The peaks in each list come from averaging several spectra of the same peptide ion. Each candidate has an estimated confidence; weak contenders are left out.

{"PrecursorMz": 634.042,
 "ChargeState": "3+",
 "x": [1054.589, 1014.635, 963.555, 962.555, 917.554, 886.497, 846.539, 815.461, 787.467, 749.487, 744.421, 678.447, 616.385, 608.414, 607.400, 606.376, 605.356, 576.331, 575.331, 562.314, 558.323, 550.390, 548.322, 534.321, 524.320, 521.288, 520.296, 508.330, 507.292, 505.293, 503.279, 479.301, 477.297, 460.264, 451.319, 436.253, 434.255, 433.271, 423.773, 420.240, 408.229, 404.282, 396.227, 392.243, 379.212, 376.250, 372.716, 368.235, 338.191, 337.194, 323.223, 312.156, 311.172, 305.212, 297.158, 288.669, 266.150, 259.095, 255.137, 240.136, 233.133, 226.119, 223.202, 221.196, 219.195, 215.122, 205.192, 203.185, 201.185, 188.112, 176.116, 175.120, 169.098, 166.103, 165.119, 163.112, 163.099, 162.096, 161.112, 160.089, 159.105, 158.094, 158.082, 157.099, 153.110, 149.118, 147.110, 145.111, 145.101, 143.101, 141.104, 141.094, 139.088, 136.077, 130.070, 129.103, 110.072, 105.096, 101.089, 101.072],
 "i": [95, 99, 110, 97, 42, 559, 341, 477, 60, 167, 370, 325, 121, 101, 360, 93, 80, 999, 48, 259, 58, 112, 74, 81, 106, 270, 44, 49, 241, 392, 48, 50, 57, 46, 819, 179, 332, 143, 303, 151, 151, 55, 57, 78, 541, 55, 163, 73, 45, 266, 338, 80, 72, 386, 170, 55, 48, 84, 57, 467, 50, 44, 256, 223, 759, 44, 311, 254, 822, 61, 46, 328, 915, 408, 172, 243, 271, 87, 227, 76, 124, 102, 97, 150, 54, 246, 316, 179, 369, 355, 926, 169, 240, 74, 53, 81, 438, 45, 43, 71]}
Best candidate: [iTRAQ8plex]-EAAPAAAPAPAAGVK[iTRAQ8plex] - 99%
Chemical formula: C71[13C]14H142N22[15N]2O24
Calculated mass: 1899.1039 Da
Cleavages seen: 11 of 14
Protein: Dihydrolipoyllysine-residue acetyltransferase component of pyruvate dehydrogenase complex (aceF, P06959)
Protein's organism: Escherichia coli
Residues the ladder does not order: P4-A5, P8-A9, A12-G13
Labelled peaks: 451.319 = y1, 550.390 = y2, 678.447 = y4, 749.487 = y5, 846.539 = y6, 423.773 = y6^2, 1014.635 = y8, 434.255 = b1, 505.293 = b2, 576.331 = b3, 744.421 = b5, 815.461 = b6, 886.497 = b7, 1054.589 = b9, 558.323 = b3-H2O, 477.297 = a2, 787.467 = a6, 240.136 = internal AAP, 266.150 = internal PAP, 297.158 = internal PAAG, 311.172 = internal AAPA, 337.194 = internal APAP, 396.227 = internal PAAGV, 408.229 = internal PAAAP, 305.212 = tag ion

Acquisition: The sample was prepared from Escherichia coli. The technique used to fragment the peptides was HCD.